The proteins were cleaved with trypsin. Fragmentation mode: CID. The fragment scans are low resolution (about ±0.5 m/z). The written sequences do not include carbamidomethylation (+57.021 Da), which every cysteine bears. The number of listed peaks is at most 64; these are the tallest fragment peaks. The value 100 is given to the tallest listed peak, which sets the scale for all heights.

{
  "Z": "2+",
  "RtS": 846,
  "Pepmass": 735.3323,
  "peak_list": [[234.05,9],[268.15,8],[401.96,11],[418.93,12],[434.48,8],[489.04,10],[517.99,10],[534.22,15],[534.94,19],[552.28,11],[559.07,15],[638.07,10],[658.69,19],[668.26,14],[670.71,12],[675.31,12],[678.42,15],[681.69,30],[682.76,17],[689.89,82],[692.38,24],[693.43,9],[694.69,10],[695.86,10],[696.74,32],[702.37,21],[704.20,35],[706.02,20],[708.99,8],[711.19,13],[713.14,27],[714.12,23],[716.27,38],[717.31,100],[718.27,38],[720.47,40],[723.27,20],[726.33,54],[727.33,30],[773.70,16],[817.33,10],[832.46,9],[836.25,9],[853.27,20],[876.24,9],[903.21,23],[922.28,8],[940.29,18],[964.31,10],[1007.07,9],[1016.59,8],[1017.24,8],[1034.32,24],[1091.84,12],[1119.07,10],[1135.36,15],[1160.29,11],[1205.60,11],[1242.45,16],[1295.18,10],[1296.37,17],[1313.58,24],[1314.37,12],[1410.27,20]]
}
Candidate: RASSQSSAGAMTCR
Probability correct: 99%
Elemental formula: C54H96N22O22S2
Monoisotopic mass: 1468.6511 Da
Precursor error: -0.7 ppm
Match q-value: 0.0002
Measured neutral mass: 1468.650 Da
Matched peaks: y5 at 638.07, y8 at 853.27, y9 at 940.29, y12 at 1242.45, y13 at 1313.58, b7 at 704.20, b10 at 903.21, b11 at 1034.32, b12 at 1135.36, y8-NH3 at 836.25, y9-H2O at 922.28, b11-H2O at 1016.59, b11-NH3 at 1017.24, p-H2O^2 at 726.33